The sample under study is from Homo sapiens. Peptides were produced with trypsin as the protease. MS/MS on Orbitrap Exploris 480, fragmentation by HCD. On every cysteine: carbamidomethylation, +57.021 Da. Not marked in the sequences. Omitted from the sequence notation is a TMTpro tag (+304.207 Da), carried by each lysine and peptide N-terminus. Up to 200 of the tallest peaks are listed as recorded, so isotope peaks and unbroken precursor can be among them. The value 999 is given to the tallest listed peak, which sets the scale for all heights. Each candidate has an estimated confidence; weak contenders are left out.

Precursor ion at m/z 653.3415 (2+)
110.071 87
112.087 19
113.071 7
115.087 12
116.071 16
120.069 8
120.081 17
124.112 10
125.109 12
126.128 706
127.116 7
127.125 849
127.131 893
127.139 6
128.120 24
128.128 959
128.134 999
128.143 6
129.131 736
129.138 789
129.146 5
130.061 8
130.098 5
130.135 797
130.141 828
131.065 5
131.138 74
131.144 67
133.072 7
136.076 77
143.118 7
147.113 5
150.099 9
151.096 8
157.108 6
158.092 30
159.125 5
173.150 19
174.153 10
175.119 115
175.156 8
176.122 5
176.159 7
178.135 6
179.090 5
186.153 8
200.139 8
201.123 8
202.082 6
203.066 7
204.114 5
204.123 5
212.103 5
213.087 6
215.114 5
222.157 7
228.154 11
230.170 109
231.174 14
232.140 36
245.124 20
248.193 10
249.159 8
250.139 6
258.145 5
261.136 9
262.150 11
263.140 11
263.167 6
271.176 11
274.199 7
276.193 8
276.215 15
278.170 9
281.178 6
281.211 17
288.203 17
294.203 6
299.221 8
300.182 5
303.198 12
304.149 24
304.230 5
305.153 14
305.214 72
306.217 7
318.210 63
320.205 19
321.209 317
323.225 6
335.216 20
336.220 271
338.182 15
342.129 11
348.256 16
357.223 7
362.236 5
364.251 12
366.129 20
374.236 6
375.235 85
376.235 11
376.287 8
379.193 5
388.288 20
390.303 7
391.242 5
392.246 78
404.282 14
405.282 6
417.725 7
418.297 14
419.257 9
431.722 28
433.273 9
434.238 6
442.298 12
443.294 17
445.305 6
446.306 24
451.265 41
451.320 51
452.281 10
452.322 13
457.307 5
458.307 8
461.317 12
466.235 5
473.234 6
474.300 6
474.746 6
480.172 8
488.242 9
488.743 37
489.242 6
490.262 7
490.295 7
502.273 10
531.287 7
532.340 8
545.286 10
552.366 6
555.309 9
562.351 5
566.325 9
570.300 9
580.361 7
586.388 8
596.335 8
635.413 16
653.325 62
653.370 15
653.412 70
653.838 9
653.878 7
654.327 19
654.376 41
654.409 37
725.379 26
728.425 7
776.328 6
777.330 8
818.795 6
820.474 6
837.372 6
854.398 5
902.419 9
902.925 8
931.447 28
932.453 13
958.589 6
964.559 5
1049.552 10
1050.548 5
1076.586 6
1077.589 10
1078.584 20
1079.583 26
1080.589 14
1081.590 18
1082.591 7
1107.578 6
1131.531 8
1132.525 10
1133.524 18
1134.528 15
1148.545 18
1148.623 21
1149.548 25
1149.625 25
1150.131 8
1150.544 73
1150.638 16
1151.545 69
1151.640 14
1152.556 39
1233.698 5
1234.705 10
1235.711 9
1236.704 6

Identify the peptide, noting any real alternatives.
FNSYDISR, near certain, 98%

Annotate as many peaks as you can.
ion	m/z
immonium R-NH3	112.087
immonium F	120.081
reporter ion	126.128
reporter ion	127.125
reporter ion	127.131
reporter ion	127.139
reporter ion	128.128
reporter ion	128.134
reporter ion	128.143
reporter ion	129.131
reporter ion	129.138
reporter ion	130.135
reporter ion	130.141
reporter ion	131.138
reporter ion	131.144
immonium Y	136.076
y1-H2O	157.108
y1-NH3	158.092
y1	175.119
y1 13C	176.122
y2-NH3	245.124
y2	262.150
whole tag	305.214
whole tag 13C	306.217
y3-H2O	357.223
y3	375.235
y3 13C	376.235
b1	452.281
y4-NH3	473.234
y4	490.262
b2	566.325
y7-NH3	837.372
y7	854.398
b5	931.447
b5 13C	932.453

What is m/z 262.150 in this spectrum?
Ion: y2. m/z: 262.150. Corresponds to the last 2 residues (SR), charge 1+.